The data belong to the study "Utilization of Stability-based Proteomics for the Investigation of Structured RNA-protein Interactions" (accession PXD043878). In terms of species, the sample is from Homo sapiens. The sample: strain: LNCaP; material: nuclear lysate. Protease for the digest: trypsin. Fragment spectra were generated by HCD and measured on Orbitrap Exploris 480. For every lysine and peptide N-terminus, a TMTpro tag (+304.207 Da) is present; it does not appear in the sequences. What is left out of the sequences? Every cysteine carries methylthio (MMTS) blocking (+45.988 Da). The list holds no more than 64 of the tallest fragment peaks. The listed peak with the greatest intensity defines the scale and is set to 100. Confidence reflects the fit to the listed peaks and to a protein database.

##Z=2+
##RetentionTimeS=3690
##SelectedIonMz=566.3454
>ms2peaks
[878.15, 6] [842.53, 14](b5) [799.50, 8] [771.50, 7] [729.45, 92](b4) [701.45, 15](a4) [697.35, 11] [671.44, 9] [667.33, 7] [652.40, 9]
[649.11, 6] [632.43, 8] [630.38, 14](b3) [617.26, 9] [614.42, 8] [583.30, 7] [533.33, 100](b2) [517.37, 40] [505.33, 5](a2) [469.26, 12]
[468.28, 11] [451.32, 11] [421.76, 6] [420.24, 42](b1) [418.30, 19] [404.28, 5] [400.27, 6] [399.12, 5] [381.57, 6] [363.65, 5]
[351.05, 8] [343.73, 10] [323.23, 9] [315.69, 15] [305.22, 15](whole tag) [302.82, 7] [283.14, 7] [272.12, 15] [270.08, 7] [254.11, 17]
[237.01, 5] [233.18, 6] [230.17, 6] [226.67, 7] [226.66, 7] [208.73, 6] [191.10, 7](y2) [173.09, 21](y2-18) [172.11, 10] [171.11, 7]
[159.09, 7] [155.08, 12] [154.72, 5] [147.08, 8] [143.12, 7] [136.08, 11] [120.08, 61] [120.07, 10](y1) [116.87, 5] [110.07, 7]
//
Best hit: DIPVLVAT (0.99)
Modified residues: only the fixed ones
Monoisotopic mass: 1130.6872 Da
Precursor error: -9.6 ppm
Share of listed intensity explained: 41%
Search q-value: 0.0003
Neutral mass: 1130.676 Da
Residues whose order the peaks leave open: none